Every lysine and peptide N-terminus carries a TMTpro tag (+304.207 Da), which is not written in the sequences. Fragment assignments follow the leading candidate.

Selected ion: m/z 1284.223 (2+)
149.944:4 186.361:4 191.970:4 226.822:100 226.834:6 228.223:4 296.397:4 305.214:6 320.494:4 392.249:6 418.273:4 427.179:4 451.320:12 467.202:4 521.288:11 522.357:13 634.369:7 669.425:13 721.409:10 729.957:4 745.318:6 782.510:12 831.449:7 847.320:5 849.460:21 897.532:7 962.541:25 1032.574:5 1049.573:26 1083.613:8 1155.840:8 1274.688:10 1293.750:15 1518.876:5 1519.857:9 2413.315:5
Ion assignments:
- y1 +K, 451.320
- y2 +A, 522.357
- y3 +F, 669.425
- y4 +I, 782.510
- y5 +D, 897.532
- y6 +W, 1083.613
- y8 +PL, 1293.750
- y10 +PQ, 1518.876
- b1 +S, 392.249
- b2 +E, 521.288
- b3 +L, 634.369
- b4 +S, 721.409
- b5 +Q, 849.460
- b6 +L, 962.541
- b7 +S, 1049.573
- b9 +PQ, 1274.688
- b5-H2O, 831.449
- whole tag, 305.214
Potential peptides:
#1 SELSQLSPQPLWDIFAK | high
PTMs: only the fixed ones
Elemental formula: C107[13C]14H189N23[15N]4O33
Monoisotopic mass: 2566.4292 Da
Bond coverage: 14 of 16
Measured neutral mass: 2566.431 Da
Order not shown by the fragments: P8-Q9, P10-L11

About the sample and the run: Cleaved with trypsin. MS instrument: Orbitrap Fusion Lumos.